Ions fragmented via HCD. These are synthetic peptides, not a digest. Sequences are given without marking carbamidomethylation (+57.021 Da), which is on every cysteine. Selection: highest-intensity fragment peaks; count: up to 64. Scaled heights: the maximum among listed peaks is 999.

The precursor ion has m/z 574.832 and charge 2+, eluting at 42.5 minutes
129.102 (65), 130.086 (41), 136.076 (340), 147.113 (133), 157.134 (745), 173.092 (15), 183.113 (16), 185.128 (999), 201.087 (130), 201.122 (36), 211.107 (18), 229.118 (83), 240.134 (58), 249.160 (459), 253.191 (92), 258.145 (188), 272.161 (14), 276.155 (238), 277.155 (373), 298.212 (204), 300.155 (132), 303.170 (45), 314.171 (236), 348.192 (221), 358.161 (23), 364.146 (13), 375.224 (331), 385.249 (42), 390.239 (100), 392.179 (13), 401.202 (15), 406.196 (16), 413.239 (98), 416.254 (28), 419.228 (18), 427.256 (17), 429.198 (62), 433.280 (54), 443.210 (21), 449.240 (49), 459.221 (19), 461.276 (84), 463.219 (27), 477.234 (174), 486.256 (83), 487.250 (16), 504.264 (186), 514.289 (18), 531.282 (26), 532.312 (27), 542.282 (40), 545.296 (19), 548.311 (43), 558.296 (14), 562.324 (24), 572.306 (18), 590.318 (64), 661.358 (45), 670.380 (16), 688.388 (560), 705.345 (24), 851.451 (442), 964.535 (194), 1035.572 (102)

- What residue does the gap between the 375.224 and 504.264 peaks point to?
  The step is 129.040; glutamate (E) has residue mass 129.043 and matches it.

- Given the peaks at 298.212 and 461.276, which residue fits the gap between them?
  Between the peaks lies a gap of 163.064, matching tyrosine (Y), for which the residue mass is 163.063.

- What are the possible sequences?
  LALYLAEVEK
Reliability: 0.99
Next best: none in contention

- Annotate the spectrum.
  y(1) at 147.113, y(2) at 276.155, y(3) at 375.224, y(4) at 504.264, y(6) at 688.388, y(7) at 851.451, y(8) at 964.535, y(9) at 1035.572, b(2) at 185.128, b(3) at 298.212, b(4) at 461.276, y(1)-H2O at 129.102, y(1)-NH3 at 130.086, y(2)-H2O at 258.145, y(4)-H2O at 486.256, y(6)-H2O at 670.380, a(2) at 157.134, a(4) at 433.280, internal-AE-CO at 173.092, internal-AE at 201.087, internal-EV-CO at 201.122, internal-EV-H2O at 211.107, internal-EV at 229.118, internal-LY-CO at 249.160, internal-LY at 277.155, internal-AEV at 300.155, internal-LAE at 314.171, internal-ALY at 348.192, internal-EVE at 358.161, internal-LYL at 390.239, internal-LAEV at 413.239, internal-AEVE at 429.198, internal-YLAE at 477.234, imm(Y) at 136.076

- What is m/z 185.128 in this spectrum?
  The annotation at m/z 185.128 is b(2), which stands for the first 2 residues (LA), charge 1+.